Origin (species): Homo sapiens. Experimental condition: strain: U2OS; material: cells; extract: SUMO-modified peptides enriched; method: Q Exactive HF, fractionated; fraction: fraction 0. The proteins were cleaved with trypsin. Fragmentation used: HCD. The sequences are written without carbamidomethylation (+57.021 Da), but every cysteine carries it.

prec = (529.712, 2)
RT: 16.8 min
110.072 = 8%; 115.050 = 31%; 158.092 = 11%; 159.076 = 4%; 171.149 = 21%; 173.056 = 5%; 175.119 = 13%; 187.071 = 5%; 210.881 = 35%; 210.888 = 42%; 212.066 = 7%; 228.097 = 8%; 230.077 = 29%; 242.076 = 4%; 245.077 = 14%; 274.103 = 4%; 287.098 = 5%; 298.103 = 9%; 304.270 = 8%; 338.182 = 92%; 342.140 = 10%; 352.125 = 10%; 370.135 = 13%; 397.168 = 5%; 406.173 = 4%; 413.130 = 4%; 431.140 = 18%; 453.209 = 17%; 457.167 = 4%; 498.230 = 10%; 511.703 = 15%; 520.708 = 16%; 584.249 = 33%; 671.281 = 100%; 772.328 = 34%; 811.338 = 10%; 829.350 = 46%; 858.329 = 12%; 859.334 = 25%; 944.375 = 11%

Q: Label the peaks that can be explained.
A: 175.119 is y1 +R | 338.182 is y2 +Y | 453.209 is y3 +D | 584.249 is y4 +M | 671.281 is y5 +S | 772.328 is y6 +T | 829.350 is y7 +G | 944.375 is y8 +D | 115.050 is b2 +GG | 230.077 is b3 +D | 287.098 is b4 +G | 158.092 is y1-17 | 811.338 is y7-18 | 406.173 is y7-18^2 | 212.066 is b3-18 | 370.135 is b5-18 | 457.167 is b6-18 | 520.708 is p-18^2 | 159.076 is internal-GT | 173.056 is internal-GD | 274.103 is internal-DGT

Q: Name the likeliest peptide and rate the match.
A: GGDGTSMDYR
Match confidence: high, 99%
Close rivals: none in contention